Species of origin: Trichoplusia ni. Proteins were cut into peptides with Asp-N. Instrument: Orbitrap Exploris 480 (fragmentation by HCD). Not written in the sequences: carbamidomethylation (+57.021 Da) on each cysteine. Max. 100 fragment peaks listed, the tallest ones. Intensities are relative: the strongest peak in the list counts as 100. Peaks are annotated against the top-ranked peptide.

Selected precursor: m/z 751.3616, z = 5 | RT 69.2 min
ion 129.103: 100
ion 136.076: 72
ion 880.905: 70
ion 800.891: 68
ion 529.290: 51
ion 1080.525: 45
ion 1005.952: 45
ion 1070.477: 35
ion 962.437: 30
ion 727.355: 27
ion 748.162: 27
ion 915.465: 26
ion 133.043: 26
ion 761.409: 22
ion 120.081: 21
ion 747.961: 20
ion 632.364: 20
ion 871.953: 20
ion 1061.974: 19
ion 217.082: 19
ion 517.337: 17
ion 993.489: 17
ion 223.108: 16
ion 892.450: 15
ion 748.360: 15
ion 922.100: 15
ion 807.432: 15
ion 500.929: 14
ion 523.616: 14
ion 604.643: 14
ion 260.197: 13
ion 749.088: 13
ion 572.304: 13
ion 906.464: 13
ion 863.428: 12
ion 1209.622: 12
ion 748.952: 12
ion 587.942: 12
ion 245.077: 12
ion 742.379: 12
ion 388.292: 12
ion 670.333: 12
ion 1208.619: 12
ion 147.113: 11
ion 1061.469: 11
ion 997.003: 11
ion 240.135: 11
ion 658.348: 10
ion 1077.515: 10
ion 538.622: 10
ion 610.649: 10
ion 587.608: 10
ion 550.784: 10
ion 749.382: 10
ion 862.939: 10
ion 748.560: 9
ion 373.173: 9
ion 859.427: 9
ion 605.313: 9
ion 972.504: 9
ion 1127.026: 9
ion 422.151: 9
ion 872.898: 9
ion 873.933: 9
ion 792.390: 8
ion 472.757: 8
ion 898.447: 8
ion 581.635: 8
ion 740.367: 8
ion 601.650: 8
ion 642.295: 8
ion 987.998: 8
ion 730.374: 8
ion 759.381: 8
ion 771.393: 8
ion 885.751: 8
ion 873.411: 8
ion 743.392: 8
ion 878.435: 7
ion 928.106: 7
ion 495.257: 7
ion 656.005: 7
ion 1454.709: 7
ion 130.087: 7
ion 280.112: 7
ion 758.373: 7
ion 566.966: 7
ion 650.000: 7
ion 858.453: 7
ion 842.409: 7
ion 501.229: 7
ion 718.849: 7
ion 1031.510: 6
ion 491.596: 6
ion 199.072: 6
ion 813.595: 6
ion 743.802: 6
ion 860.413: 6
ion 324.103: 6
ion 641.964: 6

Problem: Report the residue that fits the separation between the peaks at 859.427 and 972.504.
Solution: The step is 113.077; leucine or isoleucine (L/I) has residue mass 113.084 and matches it.

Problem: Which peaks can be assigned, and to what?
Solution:
120.08 F immonium
129.10 y1-18
130.09 y1-17
133.04 C(cam) immonium
136.08 Y immonium
147.11 y1
217.08 a2
245.08 b2
260.20 y2
324.10 internal YC
373.17 b3
388.29 y3
422.15 internal CFN
500.93 b13^3
501.23 b4
517.34 y4
538.62 b14^3
550.78 b9^2
581.64 b15^3
587.61 y14^3
587.94 y14^3 iso1
610.65 b16^3
632.36 y5
641.96 y15^3
642.30 y15^3 iso1
658.35 b11^2
670.33 y11^2
718.85 y12-17^2
727.36 y12^2
730.37 a6
740.37 b6-18
742.38 b13-17^2
743.39 y6-18
747.96 prec-17^5
748.16 prec-17^5 iso1
748.36 prec-17^5 iso2
748.56 prec-17^5 iso3
758.37 b6
761.41 y6
792.39 y13-17^2
800.89 y13^2
807.43 b14^2
859.43 b7
862.94 b15-18^2
863.43 b15-17^2
871.95 b15^2
880.91 y14^2
892.45 y7
906.46 b16-18^2
915.47 b16^2
962.44 y15^2
972.50 b8
988.00 b17-18^2
993.49 y8
997.00 b17^2
1005.95 y16^2
1061.47 y17-18^2
1061.97 y17-17^2
1070.48 y17^2
1080.53 y9
1127.03 y18^2
1208.62 y10
1209.62 y10 iso1

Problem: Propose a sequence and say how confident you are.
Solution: DEKQKETIQSKNALESYCFNMKSTMEDEKLK (very high, 99%)

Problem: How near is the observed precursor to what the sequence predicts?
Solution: The theoretical value, m/z 751.3621, yields a relative error of -0.7 ppm.

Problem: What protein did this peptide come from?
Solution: Heat shock 70 kDa protein cognate 4 (LOC113506423, A0A7E5WY23), residues 531 to 561; number of other genes with the same peptide: 2.

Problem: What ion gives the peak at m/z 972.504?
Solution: m/z 972.504 is identified as b8, representing the first 8 residues (DEKQKETI), charge 1+.